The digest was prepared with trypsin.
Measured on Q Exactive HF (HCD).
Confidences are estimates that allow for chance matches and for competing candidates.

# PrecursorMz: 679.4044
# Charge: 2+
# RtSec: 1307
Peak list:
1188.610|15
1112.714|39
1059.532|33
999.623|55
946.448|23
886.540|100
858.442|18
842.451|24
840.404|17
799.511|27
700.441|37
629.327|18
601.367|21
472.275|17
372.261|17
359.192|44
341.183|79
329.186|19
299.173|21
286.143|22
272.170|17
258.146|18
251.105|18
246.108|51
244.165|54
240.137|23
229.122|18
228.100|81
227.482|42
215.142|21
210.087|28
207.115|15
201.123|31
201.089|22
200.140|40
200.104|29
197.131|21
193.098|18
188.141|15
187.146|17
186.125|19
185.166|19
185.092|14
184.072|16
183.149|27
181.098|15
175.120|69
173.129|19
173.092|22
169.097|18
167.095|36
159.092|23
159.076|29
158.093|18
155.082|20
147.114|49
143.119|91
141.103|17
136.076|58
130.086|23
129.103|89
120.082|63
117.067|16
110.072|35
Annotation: 147.114 = y1; 244.165 = y2; 372.261 = y3; 601.367 = y6; 700.441 = y7; 799.511 = y8; 886.540 = y9; 999.623 = y10; 1112.714 = y11; 246.108 = b2; 359.192 = b3; 472.275 = b4; 129.103 = y1-H2O; 130.086 = y1-NH3; 228.100 = b2-H2O; 341.183 = b3-H2O; 117.067 = a1; 258.146 = int VSA; 329.186 = int VSAA
Top hit: (cam)-STLLSVVSAAKPK
Probability correct: 0.70
Other possibilities: another sequence or form 0.30